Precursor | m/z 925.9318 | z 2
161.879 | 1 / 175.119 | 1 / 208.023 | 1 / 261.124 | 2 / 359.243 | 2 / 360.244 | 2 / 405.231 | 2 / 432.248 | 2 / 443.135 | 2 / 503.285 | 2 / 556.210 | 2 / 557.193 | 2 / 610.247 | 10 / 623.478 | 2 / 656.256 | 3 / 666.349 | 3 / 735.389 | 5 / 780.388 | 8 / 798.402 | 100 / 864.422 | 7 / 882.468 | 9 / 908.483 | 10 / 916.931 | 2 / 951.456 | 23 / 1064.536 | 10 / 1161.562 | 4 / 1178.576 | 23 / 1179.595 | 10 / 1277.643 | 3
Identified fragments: y11 at 1178.576, y9 at 951.456, y10 at 1064.536, y8 at 864.422, y7 at 735.389, y11-NH3 at 1161.562, y12 at 1277.643, b6-NH3 at 656.256, p-H2O^2+ at 916.931, b4-NH3 at 443.135, b5-NH3 at 557.193, b5-H2O at 556.210, y3 at 405.231, y1 at 175.119
Likeliest peptide: QDTDNVNLSESATAVMR
Est. probability: 99%
Monoisotopic mass: 1849.8476 Da | Error: +0.8 ppm | Intensity explained: 35% | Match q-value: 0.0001 | From protein: HEAT repeat-containing protein 3 (LOC113497036, A0A7E5VVC6) | Species: Trichoplusia ni | Observed mass: 1849.849 Da | Order not shown by the fragments: Q1-N5, S11-A14, V15-M16

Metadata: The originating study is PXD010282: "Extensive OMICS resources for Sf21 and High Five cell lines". Organisms in this study: Spodoptera frugiperda and Trichoplusia ni. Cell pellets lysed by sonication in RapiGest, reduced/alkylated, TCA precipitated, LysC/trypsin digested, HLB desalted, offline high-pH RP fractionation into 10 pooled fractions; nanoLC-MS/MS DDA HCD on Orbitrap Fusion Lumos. Conditions of this sample: strain: High Five; material: cells; extract: tryptic peptides, high pH reversed-phase prefractionated; method: MaxQuant Andromeda peak list, HCD FTMS. Proteins were subjected to digestion with trypsin. Fragment peaks have been charge-reduced to 1+ wherever their charge could be determined.